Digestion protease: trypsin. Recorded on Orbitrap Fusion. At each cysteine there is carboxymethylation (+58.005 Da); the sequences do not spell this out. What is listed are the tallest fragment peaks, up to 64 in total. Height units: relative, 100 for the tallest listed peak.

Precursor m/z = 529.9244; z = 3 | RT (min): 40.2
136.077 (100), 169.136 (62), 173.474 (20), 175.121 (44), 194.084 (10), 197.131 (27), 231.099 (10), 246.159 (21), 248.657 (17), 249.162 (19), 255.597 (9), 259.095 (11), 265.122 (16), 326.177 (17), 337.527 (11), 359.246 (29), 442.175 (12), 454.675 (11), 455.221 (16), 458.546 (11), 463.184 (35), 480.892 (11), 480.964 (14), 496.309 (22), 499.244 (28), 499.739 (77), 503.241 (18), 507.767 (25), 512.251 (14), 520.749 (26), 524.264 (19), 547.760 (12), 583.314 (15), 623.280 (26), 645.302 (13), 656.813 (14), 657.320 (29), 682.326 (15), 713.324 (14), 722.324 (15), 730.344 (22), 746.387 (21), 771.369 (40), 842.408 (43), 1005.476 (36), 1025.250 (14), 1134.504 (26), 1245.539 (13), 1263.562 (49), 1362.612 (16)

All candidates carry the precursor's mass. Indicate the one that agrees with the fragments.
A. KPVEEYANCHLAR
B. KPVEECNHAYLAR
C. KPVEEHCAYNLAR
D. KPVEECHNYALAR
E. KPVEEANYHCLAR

A
b and y ions that find a matching peak: 16 for A, 10 for B, 10 for C, 10 for D and 11 for E.

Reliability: 0.99
Matched peaks:
  175.121 y(1)
  246.159 y(2)
  359.246 y(3)
  496.309 y(4)
  248.657 y(4)^2+
  657.320 y(5)
  771.369 y(6)
  842.408 y(7)
  1005.476 y(8)
  503.241 y(8)^2+
  1134.504 y(9)
  1263.562 y(10)
  1362.612 y(11)
  730.344 y(12)^2+
  583.314 b(5)
  746.387 b(6)
  1245.539 y(10)-H2O
  623.280 y(10)-H2O^2+
  524.264 precursor-NH3^3+
  169.136 internal PV-CO
  197.131 internal PV
  231.099 internal EE-CO
  259.095 internal EE
  326.177 internal PVE
  455.221 internal PVEE
  136.077 Y immonium